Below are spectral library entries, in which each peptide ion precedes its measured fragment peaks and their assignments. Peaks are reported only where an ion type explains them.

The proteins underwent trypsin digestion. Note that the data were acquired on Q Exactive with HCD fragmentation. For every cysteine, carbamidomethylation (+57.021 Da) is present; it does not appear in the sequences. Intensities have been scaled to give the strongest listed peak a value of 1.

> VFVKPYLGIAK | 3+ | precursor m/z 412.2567
136.075  1.00 Y immonium
129.102  0.17 y1-18
120.081  0.14 F immonium
761.454  0.07 y7
219.149  0.07 a2
388.255  0.02 y4
431.226  0.02 int. PYLG
218.150  0.02 y2
147.113  0.02 y1
247.143  0.02 b2
130.086  0.01 y1-17
501.338  0.01 y5
200.139  0.01 y2-18
201.124  0.01 y2-17
488.285  0.01 int. VKPY
Est. probability: 0.99

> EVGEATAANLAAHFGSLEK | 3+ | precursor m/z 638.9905
201.123  1.00 a2
187.071  0.79 int. GE
959.493  0.36 y9
129.102  0.30 y1-18
211.107  0.29 b2-18
888.456  0.27 y8
258.108  0.26 int. GEA
817.420  0.25 y7
680.359  0.22 y6
173.092  0.20 int. AT
147.112  0.20 y1
1186.633  0.14 y11
226.119  0.13 int. ATA-18
629.331  0.13 y12^2
229.117  0.12 b2
533.295  0.12 y5
664.846  0.11 y13^2
1257.669  0.11 y12
186.087  0.11 int. AN
159.077  0.11 int. GE-28
751.397  0.10 y15^2+i
1072.569  0.09 y10
397.171  0.09 b4-18
750.890  0.09 y15^2
120.081  0.09 F immonium
145.097  0.08 int. AT-28
257.124  0.08 int. AAN
276.155  0.08 y2
130.086  0.08 y1-17
286.139  0.08 b3
155.082  0.07 int. AT-18
268.129  0.07 b3-18
244.129  0.07 int. ATA
843.924  0.07 y17^2
593.812  0.07 y11^2
110.072  0.07 H immonium
258.142  0.06 a3
299.171  0.06 int. ANL
1328.685  0.06 y13
Est. probability: 0.90
Lower-ranked matches: EVGEATAANLAAHFGTLDK (confidence 0.05)

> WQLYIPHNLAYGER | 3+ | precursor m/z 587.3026
159.091  1.00 W immonium
1056.519  0.85 y9
822.411  0.45 y7
528.762  0.45 y9^2
136.075  0.34 Y immonium
235.119  0.32 int. PH
249.159  0.32 int. LY-28
480.237  0.27 y8^2
277.154  0.24 int. LY
298.118  0.23 b2-17
595.282  0.21 y5
315.144  0.18 b2
110.071  0.18 H immonium
708.370  0.17 y6
959.466  0.14 y8
175.119  0.14 y1
524.247  0.10 y4
349.162  0.08 int. PHN
242.149  0.07 int. QL
405.212  0.06 int. QLY
585.301  0.06 y10^2
207.123  0.06 int. PH-28
519.757  0.06 y9-18^2
1039.494  0.06 y9-17
778.896  0.05 y13-17^2
361.181  0.05 y3
1169.613  0.04 y10
462.243  0.04 int. IPHN
214.154  0.04 int. QL-28
252.108  0.04 int. HN
471.725  0.03 y8-17^2
805.377  0.03 y7-17
1333.650  0.03 y11+i
1332.651  0.03 y11
Est. probability: 0.99